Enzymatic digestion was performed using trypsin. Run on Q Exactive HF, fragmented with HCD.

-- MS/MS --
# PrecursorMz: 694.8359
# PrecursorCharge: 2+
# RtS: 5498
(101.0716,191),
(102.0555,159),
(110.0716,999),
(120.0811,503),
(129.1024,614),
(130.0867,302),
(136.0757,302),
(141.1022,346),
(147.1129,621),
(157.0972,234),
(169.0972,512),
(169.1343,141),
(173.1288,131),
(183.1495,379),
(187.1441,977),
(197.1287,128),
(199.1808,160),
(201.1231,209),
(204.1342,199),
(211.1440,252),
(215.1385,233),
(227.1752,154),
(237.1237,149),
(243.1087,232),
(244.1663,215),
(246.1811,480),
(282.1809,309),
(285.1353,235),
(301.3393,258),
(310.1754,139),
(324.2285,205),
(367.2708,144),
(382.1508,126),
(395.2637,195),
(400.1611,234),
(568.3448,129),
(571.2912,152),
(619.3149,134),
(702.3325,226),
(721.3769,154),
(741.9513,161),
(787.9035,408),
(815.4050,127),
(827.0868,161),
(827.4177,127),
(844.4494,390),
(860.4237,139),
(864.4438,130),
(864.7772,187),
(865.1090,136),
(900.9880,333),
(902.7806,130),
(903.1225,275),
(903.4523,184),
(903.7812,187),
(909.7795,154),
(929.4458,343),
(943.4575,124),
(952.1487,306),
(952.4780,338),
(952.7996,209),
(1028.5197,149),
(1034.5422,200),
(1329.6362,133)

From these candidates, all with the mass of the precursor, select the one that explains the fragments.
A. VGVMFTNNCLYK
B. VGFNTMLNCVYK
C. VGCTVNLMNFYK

(C)

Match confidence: 99%
Matched peaks:
147.1129: y1 +K
310.1754: y2 +Y
571.2912: y4 +NF
702.3325: y5 +M
815.4050: y6 +L
929.4458: y7 +N
1028.5197: y8 +V
157.0972: b2 +VG
130.0867: y1-NH3
129.1024: a2
120.0811: Imm-F
136.0757: Imm-Y